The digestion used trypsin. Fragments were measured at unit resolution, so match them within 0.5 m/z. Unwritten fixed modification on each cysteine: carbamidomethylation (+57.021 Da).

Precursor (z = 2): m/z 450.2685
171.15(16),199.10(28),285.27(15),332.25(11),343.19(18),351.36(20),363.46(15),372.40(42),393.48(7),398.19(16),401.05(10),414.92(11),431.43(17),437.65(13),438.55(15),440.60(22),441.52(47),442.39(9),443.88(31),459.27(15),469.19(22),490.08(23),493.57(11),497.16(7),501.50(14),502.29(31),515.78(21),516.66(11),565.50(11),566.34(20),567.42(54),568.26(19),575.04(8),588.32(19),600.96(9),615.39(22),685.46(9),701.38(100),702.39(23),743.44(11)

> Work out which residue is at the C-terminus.
Arginine, written R.

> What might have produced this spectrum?
VVLENVAR
How sure: probable
Other contenders: n/a

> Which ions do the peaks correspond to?
y6 = 701.38; p-H2O^2 = 441.52; b2 = 199.10; y6 13C = 702.39; y6^2 = 351.36; y5 = 588.32; a2 = 171.15; y4 = 459.27

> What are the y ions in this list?
y4, y5 and y6.

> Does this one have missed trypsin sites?
No.

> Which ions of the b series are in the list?
b2.

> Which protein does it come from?
Kinesin-like protein (A0A8W8J8Y6), residues 644 to 651 (shared; other genes: 1).